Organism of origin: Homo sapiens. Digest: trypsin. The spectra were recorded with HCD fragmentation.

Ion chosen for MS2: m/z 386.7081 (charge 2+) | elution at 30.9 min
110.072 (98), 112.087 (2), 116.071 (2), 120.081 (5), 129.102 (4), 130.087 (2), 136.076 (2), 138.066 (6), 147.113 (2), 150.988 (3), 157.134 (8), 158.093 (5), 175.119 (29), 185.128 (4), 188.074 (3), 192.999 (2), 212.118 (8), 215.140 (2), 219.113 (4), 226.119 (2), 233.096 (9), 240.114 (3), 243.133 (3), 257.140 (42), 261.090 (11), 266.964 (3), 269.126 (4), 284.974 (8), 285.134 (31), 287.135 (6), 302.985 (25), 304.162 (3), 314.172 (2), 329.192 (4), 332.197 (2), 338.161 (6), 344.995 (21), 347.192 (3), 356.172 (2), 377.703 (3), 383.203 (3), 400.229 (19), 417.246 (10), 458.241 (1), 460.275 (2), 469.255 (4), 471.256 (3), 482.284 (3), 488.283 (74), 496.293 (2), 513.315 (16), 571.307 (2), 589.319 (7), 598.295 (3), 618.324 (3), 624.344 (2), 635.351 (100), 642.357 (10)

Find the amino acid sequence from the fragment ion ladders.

The neutral mass of the precursor (m/z 386.7081, 2+) is 771.402 Da.

y ions, from the C-terminus, starting at water plus a proton (19.018):
y1 175.119: +156.101 = R
y2 304.162: +129.043 = E
y3 417.246: +113.084 = L/I
y4 488.283: +71.037 = A
y5 635.351: +147.068 = F
MH+ exceeds the last y ion by 137.06, corresponding to H

Series: b; read from: N-terminus; start: a proton (1.007):
b2 285.134: +284.127 = possibly F + H (order not shown)
b3 356.172: +71.038 = A
b4 469.255: +113.083 = L/I
b5 598.295: +129.040 = E
From the final b ion to the whole peptide (MH+ minus water): 156.10 = R

The matched sequence, HFALER, has a theoretical mass of 771.403 Da. Note that the steps do not separate L from I.

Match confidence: very strong
Peak annotations: 110.07 = imm. H, 112.09 = imm. R-NH3, 120.08 = imm. F, 157.13 = internal AL-CO, 158.09 = y1-NH3, 175.12 = y1, 185.13 = internal AL, 215.14 = internal LE-CO, 219.11 = internal FA, 243.13 = internal LE, 257.14 = a2, 285.13 = b2, 287.14 = y2-NH3, 304.16 = y2, 314.17 = internal ALE, 332.20 = internal FAL, 338.16 = b3-H2O, 356.17 = b3, 377.70 = parent-H2O^2, 417.25 = y3, 469.26 = b4, 471.26 = y4-NH3, 488.28 = y4, 598.30 = b5, 618.32 = y5-NH3, 635.35 = y5